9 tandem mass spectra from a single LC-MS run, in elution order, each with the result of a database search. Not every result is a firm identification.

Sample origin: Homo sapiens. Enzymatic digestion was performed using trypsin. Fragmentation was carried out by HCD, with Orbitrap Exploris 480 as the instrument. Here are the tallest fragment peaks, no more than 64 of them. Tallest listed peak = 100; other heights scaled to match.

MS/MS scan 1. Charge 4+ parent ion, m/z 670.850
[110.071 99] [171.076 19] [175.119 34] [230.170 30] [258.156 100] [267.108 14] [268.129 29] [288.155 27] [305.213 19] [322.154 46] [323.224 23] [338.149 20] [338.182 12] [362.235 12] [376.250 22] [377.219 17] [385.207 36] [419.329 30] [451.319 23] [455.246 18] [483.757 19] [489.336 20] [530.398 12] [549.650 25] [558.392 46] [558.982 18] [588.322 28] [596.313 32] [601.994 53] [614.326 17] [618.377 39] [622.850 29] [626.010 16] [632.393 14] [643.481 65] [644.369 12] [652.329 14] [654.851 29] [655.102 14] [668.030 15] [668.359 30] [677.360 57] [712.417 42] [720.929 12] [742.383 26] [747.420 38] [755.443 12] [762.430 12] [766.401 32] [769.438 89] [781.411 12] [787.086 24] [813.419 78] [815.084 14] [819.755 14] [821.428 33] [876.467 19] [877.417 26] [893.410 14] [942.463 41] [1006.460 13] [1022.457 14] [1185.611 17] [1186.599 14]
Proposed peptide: (tmtpro)-ALEEE(me)TK(tmtpro)NHEAQIQDM(ox)R
Assignment confidence: fair, 65%
Observed mass: 2679.371 Da
Annotation: y1 175.119; y2 322.154; y7 877.417; y8 1006.460; b1 376.250; b2 489.336; b3 618.377; b4 747.420; b7^2 712.417; b8^2 769.438; b9^3 558.982; b10^3 601.994; b12^3 668.359; b15^3 787.086; y2-CH4SO 258.156; y5-CH4SO 614.326; y6-CH4SO 742.383; y7-CH4SO 813.419; y8-CH4SO 942.463; p-CH4SO^4 654.851; immonium H 110.071; whole tag 305.213; p-CH4SO^4 iso1 655.102

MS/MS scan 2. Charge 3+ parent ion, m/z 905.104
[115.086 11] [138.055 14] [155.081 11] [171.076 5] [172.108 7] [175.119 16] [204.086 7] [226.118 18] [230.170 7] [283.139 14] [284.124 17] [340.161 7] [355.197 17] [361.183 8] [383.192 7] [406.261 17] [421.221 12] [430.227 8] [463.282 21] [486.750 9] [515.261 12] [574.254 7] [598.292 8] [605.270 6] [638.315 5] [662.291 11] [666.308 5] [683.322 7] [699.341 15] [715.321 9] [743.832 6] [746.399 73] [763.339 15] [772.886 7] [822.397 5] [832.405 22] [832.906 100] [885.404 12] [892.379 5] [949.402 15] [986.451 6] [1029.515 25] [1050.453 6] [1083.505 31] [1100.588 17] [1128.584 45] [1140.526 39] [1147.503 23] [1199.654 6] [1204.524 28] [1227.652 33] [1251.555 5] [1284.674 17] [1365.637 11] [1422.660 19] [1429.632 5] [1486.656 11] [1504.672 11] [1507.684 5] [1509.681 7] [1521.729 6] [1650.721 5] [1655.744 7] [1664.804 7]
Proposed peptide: (tmtpro)-TGP(ox)P(ox)GP(ox)P(ox)GVVGPQGPTGETGPM(ox)GER
Assignment confidence: tentative, 55%
Runners-up: (tmtpro)-TGP(ox)P(ox)GP(ox)P(ox)GVVGPQGPTGETGP(ox)MGER [speculative, 20%]
The peaks do not settle the modification site.
Observed mass: 2712.290 Da
Annotation (top candidate): y1 175.119; y3 361.183; y5 605.270; y6 662.291; y7 763.339; y8 892.379; y9 949.402; y10 1050.453; y11 1147.503; y11^2 574.254; y12 1204.524; y14 1429.632; y14^2 715.321; y15 1486.656; y15^2 743.832; b1 406.261; b2 463.282; b5 746.399; b8 1029.515; b9 1128.584; b10 1227.652; b11 1284.674; y6-CH4SO 598.292; y7-CH4SO 699.341; y9-CH4SO 885.404; y10-CH4SO 986.451; y11-CH4SO 1083.505; y12-CH4SO 1140.526; y14-CH4SO 1365.637; y14-CH4SO^2 683.322; y15-CH4SO 1422.660; y16-CH4SO 1521.729; a9 1100.588; a10 1199.654; internal-GP 155.081; internal-GP(ox) 171.076; internal-PQ 226.118; internal-GPQ 283.139; internal-GP(ox)P(ox) 284.124; internal-GPQG 340.161; internal-P(ox)P(ox)GV 383.192

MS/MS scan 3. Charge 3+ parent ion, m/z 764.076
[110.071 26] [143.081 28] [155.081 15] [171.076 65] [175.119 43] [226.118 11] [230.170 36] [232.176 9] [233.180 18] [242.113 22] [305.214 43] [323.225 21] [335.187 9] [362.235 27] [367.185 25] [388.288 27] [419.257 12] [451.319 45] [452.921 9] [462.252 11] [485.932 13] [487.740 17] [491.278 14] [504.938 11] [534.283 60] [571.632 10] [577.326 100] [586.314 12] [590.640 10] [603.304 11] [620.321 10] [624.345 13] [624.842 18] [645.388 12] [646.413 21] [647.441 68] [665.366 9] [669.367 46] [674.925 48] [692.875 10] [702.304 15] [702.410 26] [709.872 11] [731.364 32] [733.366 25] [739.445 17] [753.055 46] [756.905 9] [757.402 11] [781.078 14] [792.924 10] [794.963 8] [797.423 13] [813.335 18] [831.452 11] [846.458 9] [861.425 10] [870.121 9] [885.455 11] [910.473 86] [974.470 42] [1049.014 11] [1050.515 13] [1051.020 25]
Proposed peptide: (tmtpro)-GGDC(triox)QEGPK(tmtpro)DPVK(tmtpro)
Assignment confidence: good, 90%
Backbone bonds with an ion: 8 of 12
Protein's organism: Homo sapiens
Observed mass: 2289.206 Da
Annotation: y1 451.319; y3 647.441; y6^2 646.413; y7^2 674.925; y8^2 739.445; y10^3 586.314; b1 362.235; b2 419.257; b3 534.283; b5 813.335; y9-NH3^2 794.963; internal-PK(tmtpro)D 645.388; internal-GPK(tmtpro)D 702.410; whole tag 305.214

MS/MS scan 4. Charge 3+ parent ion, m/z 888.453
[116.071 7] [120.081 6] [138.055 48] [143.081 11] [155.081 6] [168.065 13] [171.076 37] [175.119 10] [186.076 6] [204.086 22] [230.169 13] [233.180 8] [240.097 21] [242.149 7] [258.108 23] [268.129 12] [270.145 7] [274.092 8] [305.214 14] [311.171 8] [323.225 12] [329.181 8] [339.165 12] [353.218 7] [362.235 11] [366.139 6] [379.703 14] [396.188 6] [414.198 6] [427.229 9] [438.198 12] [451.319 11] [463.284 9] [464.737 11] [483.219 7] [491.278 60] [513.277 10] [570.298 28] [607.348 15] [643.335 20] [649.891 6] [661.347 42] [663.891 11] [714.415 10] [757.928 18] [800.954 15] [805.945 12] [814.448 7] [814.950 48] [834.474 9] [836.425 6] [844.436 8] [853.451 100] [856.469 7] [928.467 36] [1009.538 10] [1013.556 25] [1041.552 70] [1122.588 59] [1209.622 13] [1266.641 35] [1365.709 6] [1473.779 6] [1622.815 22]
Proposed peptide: (tmtpro)-GEP(ox)GPP(ox)GLP(ox)GSVGSP(ox)GVP(ox)GIGPP(ox)GAR
Assignment confidence: fair, 70%
Observed mass: 2662.337 Da
Annotation: y1 175.119; y5 513.277; y6 570.298; y9 853.451; y9^2 427.229; y11 1009.538; y12 1122.588; y13 1209.622; y14 1266.641; y15 1365.709; y18 1622.815; b1 362.235; b2 491.278; b4 661.347; b7 928.467; b8 1041.552; y9-NH3 836.425; b4-H2O 643.335; a2 463.284; a8 1013.556; internal-P(ox)G-CO 143.081; internal-GP 155.081; internal-P(ox)G 171.076; internal-P(ox)GS-H2O 240.097; internal-P(ox)GS 258.108; internal-P(ox)GP 268.129; internal-P(ox)GV 270.145; internal-PP(ox)GA 339.165; internal-P(ox)GSVG 414.198; internal-P(ox)GPP(ox)G 438.198; whole tag 305.214

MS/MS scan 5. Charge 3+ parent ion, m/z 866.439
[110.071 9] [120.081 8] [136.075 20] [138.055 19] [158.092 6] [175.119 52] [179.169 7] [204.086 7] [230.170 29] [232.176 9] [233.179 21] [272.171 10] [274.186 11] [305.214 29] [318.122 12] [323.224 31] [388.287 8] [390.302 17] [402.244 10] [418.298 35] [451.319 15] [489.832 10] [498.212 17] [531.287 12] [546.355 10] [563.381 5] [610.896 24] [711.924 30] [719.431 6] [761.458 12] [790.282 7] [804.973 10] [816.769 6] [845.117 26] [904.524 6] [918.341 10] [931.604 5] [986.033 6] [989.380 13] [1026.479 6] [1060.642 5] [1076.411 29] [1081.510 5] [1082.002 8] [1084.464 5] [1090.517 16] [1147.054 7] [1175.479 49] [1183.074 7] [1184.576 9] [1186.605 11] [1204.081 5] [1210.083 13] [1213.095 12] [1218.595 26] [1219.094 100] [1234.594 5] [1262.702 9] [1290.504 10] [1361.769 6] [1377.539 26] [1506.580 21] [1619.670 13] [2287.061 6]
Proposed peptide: (tmtpro)-IQK(tmtpro)LESDVSAQM(diox)EYC(cam)R
Assignment confidence: good, 90%
Backbone bonds with an ion: 14 of 15
Protein's organism: Homo sapiens
Observed mass: 2596.295 Da
Annotation: y1 175.119; y3 498.212; y5 790.282; y6 918.341; y7 989.380; y8 1076.411; y9 1175.479; y10 1290.504; y11 1377.539; y12 1506.580; y13 1619.670; y14^2 1026.479; y15^2 1090.517; b1 418.298; b2 546.355; b3^2 489.832; b5^2 610.896; b7^2 711.924; b8^2 761.458; b9^2 804.973; b11^2 904.524; b12^2 986.033; y1-NH3 158.092; y2-NH3 318.122; y15-H2O^2 1081.510; y15-NH3^2 1082.002; a1 390.302; immonium Y 136.075; whole tag 305.214

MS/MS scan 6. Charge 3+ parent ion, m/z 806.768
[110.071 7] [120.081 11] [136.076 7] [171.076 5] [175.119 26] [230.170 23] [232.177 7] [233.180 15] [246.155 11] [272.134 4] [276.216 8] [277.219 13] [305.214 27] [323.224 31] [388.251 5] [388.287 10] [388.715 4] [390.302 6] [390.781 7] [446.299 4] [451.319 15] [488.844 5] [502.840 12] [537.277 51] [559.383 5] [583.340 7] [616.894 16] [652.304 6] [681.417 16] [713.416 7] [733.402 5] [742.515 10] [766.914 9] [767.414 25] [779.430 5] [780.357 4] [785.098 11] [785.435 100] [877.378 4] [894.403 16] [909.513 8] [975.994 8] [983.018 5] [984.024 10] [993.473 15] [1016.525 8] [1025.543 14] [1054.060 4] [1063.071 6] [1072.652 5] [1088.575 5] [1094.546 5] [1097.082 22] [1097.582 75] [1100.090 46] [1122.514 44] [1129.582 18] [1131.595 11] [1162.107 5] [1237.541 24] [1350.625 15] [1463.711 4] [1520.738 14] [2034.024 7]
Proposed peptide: no confident match
Observed mass: 2417.282 Da

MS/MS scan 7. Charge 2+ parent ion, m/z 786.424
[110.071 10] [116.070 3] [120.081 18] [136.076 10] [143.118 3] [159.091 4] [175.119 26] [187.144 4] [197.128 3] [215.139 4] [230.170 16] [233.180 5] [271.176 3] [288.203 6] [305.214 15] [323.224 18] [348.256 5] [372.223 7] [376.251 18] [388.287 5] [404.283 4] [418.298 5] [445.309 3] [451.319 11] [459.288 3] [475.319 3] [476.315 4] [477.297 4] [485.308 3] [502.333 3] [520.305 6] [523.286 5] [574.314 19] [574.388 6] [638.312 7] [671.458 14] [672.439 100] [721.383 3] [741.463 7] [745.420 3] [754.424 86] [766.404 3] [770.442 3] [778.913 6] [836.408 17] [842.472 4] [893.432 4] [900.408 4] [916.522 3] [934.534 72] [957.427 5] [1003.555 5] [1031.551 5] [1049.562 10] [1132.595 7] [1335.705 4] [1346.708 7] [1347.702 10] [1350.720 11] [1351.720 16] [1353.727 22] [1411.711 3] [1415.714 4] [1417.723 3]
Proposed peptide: (tmtpro)-AM(ox)DFN(deam)GILTIR
Assignment confidence: firm, 99%
Backbone bonds with an ion: 8 of 10
Protein's organism: Homo sapiens
Observed mass: 1570.833 Da
Annotation: y1 175.119; y2 288.203; y4 502.333; y6 672.439; y8 934.534; y9 1049.562; b1 376.251; b2 523.286; b3 638.312; b5 900.408; b6 957.427; y2-NH3 271.176; y3-NH3 372.223; y4-NH3 485.308; y7-NH3 770.442; y8-H2O 916.522; y9-H2O 1031.551; y10-CH4SO 1132.595; b2-CH4SO 459.288; b3-CH4SO 574.314; b4-CH4SO 721.383; b5-CH4SO 836.408; b6-CH4SO 893.432; a1 348.256; p-CH4SO^2 754.424; internal-LT-CO 187.144; internal-LT-H2O 197.128; internal-LT 215.139; immonium F 120.081; whole tag 305.214

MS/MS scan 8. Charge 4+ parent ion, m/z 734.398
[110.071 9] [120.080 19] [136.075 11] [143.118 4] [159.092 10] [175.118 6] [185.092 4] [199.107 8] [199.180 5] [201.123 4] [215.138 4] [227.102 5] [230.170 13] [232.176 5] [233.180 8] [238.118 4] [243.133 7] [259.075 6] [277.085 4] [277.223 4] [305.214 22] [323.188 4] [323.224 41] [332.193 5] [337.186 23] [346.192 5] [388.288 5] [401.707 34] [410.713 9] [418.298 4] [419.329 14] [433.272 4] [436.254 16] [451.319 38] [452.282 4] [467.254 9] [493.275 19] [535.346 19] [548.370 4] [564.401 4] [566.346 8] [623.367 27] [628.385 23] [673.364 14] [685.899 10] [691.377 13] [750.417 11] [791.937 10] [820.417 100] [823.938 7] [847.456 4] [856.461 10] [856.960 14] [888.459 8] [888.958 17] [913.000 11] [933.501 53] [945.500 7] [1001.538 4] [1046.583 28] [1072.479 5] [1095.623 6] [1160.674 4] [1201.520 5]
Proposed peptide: no reliable match
Observed mass: 2933.563 Da

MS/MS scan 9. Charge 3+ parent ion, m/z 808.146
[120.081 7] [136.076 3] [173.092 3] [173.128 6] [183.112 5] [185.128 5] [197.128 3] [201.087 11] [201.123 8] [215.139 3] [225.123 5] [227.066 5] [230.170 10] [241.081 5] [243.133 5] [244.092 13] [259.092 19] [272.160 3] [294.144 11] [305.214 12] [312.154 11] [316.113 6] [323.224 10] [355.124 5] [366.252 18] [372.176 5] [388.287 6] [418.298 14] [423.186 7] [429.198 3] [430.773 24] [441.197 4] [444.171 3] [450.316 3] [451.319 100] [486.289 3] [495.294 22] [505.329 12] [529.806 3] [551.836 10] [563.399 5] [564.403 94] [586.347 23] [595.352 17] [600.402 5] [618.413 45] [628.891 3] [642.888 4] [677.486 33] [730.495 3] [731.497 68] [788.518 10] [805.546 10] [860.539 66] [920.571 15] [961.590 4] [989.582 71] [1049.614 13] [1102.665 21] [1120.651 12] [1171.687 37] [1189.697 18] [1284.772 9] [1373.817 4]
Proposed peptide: (tmtpro)-LSLLEELSLAEN(deam)QLLK(tmtpro)
Assignment confidence: firm, 98%
Backbone bonds with an ion: 15 of 15
Protein's organism: Homo sapiens
Observed mass: 2421.416 Da
Annotation: y1 451.319; y2 564.403; y3 677.486; y4 805.546; y5 920.571; y6 1049.614; y7 1120.651; b1 418.298; b2 505.329; b3 618.413; b4 731.497; b5 860.539; b6 989.582; b7 1102.665; b8 1189.697; b10 1373.817; y4-NH3 788.518; b3-H2O 600.402; b8-H2O 1171.687; b9-H2O 1284.772; a6 961.590; internal-AE-CO 173.092; internal-SL-CO 173.128; internal-SL-H2O 183.112; internal-LA 185.128; internal-AE 201.087; internal-SL 201.123; internal-LE-CO 215.139; internal-LE-H2O 225.123; internal-EE-H2O 241.081; internal-LE 243.133; internal-N(deam)Q 244.092; internal-EE 259.092; internal-SLA 272.160; internal-AEN(deam) 316.113; internal-LEE 372.176; internal-LAEN(deam) 429.198; internal-AEN(deam)Q 444.171; whole tag 305.214